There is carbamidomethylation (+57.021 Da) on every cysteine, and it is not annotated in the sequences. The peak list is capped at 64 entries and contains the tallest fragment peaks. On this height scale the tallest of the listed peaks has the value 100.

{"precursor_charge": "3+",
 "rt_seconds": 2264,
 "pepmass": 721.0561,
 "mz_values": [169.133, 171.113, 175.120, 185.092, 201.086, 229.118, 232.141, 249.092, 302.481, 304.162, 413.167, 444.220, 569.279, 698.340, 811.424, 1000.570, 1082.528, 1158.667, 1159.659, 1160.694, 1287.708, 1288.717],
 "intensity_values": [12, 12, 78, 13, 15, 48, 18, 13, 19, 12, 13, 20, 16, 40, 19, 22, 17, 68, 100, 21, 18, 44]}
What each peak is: 171.113 = b_2, 175.120 = y_1, 304.162 = y_2, 1158.667 = b_11, 1287.708 = b_12
Sequence: VAPVRPPVNLDEPPRYGER
Estimated confidence: probable
Modified residues: none | Molecular formula: C96H153N29O28 | Theoretical neutral mass: 2160.1440 Da | Mass error: +1.1 ppm | Bonds covered: 5 of 18 | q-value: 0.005

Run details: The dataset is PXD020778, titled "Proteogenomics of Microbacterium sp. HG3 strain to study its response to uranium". Species of origin: Microbacterium sp. Conditions of this sample: strain: HG3. Enzyme: trypsin. The experiment used Q Exactive HF as its mass spectrometer.